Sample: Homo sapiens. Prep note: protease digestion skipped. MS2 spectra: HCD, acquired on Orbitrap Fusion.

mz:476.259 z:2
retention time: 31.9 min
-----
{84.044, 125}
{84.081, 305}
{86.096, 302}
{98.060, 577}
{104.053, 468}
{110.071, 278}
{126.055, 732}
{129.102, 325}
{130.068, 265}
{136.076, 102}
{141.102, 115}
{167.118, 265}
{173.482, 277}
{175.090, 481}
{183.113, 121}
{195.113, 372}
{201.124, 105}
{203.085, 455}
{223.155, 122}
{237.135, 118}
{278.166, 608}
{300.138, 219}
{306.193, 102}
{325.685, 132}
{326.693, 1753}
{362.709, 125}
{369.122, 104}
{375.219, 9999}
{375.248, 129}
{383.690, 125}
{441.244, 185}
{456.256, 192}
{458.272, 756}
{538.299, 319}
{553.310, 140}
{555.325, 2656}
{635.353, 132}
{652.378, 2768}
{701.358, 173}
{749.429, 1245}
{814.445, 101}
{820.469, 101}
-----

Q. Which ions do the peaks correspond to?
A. 104.053 = immonium M; 167.118 = PP-CO internal; 175.090 = a2; 195.113 = PP internal; 203.085 = b2; 278.166 = y5++; 300.138 = b3; 326.693 = y6++; 375.219 = y7++; 441.244 = y4-NH3; 458.272 = y4; 538.299 = y5-NH3; 555.325 = y5; 635.353 = y6-NH3; 652.378 = y6; 749.429 = y7; 820.469 = y8

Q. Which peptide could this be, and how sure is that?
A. MAPPPPRSV, high

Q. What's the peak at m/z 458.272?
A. m/z 458.272: y4, the last 4 residues (PRSV), charge 1+.

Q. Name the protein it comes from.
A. E3 ubiquitin-protein ligase Hakai (CBLL1, Q75N03), residues 269 to 277.

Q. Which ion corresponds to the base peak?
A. The peak at m/z 375.219 comes from y7++, that is, the last 7 residues (PPPPRSV), charge 2+.